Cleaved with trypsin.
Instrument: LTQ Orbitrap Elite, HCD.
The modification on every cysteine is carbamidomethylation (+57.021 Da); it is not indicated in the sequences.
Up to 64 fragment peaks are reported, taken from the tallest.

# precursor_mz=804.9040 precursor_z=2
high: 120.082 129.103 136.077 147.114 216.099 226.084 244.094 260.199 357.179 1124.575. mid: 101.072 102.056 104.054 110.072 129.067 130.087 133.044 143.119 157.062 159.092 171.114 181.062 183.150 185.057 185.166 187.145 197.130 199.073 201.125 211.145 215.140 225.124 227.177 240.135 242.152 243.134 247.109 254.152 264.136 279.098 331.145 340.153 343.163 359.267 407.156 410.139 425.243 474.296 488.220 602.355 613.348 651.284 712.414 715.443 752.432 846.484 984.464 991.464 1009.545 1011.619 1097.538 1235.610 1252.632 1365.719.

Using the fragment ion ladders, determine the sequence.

The precursor at m/z 804.9040 with charge 2+ has a neutral mass of 1607.793 Da.

y series, reading in from the C-terminus, initial value water plus a proton (19.018):
y1 147.114: +128.096 = K
y2 260.199: +113.085 = L/I
y3 359.267: +99.068 = V
y4 474.296: +115.029 = D
y5 602.355: +128.059 = Q
y6 715.443: +113.088 = L/I
y7 846.484: +131.041 = M
y8 1009.545: +163.061 = Y
y9 1124.575: +115.030 = D
y10 1252.632: +128.057 = Q
y11 1365.719: +113.087 = L/I
Delta mass, final y ion to intact peptide (MH+): 243.08 = a mass that would fit D + Q, or E + N, or G + W

We read the b series from the N-terminus, starting from a proton (1.007):
b2 244.094: +243.087 = a mass that would fit D + Q, or E + N, or G + W
b3 357.179: +113.085 = L/I

These steps get as far as [243.087]LQDYMLQDVLK, leaving the gaps open. L = Leu or Ile.

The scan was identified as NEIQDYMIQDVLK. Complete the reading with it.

243.087: NE, 243.086 by calculation
Its calculated mass is 1607.787 Da, and the precursor gives 1607.793.

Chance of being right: 99%
Labelled peaks: {"y1": 147.114, "y2": 260.199, "y3": 359.267, "y4": 474.296, "y5": 602.355, "y6": 715.443, "y7": 846.484, "y8": 1009.545, "y9": 1124.575, "y10": 1252.632, "y11": 1365.719, "b2": 244.094, "b3": 357.179, "y1-H2O": 129.103, "y1-NH3": 130.087, "y10-NH3": 1235.610, "b2-H2O": 226.084, "b3-NH3": 340.153, "a2": 216.099, "EI-CO internal": 215.140, "EI-H2O internal": 225.124, "IQ internal": 242.152, "EI internal": 243.134, "DY internal": 279.098, "QDV internal": 343.163, "QDY internal": 407.156, "DYM internal": 410.139, "MIQD internal": 488.220, "imm Q": 101.072, "imm E": 102.056, "imm M": 104.054, "imm Y": 136.077}